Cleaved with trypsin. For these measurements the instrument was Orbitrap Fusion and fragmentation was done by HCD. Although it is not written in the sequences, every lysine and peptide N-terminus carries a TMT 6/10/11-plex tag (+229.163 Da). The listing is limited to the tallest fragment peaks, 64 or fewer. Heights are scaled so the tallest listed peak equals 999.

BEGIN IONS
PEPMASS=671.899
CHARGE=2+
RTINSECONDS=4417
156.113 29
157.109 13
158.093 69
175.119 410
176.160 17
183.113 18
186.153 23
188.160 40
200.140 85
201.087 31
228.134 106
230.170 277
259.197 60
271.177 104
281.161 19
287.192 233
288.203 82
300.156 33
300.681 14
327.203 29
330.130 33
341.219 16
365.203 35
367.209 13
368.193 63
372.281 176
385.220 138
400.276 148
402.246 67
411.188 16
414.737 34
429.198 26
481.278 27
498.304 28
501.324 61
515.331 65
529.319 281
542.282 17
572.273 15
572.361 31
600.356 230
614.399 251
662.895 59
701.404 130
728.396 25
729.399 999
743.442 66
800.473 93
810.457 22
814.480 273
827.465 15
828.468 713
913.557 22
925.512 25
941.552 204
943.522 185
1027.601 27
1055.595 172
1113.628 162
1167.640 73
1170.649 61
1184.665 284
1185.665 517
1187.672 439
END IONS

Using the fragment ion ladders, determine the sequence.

The precursor ion at m/z 671.899 carries charge 2+, so its neutral mass is 1341.783 Da.

y-ion ladder, read starting at the C-terminus, from H2O plus a proton (19.018):
y1 175.119: +156.101 = R
y2 288.203: +113.084 = L/I
y3 402.246: +114.043 = N
y4 515.331: +113.085 = L/I
y5 614.399: +99.068 = V
y6 743.442: +129.043 = E
y7 814.480: +71.038 = A
y8 943.522: +129.042 = E
Subtracting the last y ion from MH+: 399.27 = a gap that could be A + V, or G + L/I, after taking off the terminal +229.16

b-ion ladder, read starting at the N-terminus, from a single proton (1.007):
b1 287.192: +286.185 = G with the terminal +229.16
b2 400.276: +113.084 = L/I
b3 529.319: +129.043 = E
b4 600.356: +71.037 = A
b5 729.399: +129.043 = E
b6 828.468: +99.069 = V
b7 941.552: +113.084 = L/I
b8 1055.595: +114.043 = N
Difference between MH+ less water and the last b ion: 269.19 = a gap that could be L/I + R

Assigned peptide GIEAEVINLR, theoretical mass 1341.782 Da. The mass differences alone cannot distinguish L from I.

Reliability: confident, 99%
Peak annotations: y1-H2O = 157.11; y1-NH3 = 158.09; y1 = 175.12; int. IN-CO = 200.14; int. EA = 201.09; int. IN = 228.13; cleaved tag = 230.17; a1 = 259.20; y2-NH3 = 271.18; b1 = 287.19; y2 = 288.20; int. AEV = 300.16; int. VIN = 327.20; int. EAE = 330.13; int. INL = 341.22; a2 = 372.28; y3-NH3 = 385.22; b2 = 400.28; y3 = 402.25; int. EAEV = 429.20; y4-NH3 = 498.30; a3 = 501.32; y4 = 515.33; b3 = 529.32; a4 = 572.36; b4 = 600.36; y5 = 614.40; prec-H2O 2+ = 662.90; a5 = 701.40; b5 = 729.40; y6 = 743.44; a6 = 800.47; b6-H2O = 810.46; y7 = 814.48; b6 = 828.47; a7 = 913.56; y8-H2O = 925.51; b7 = 941.55; y8 = 943.52; a8 = 1027.60; b8 = 1055.60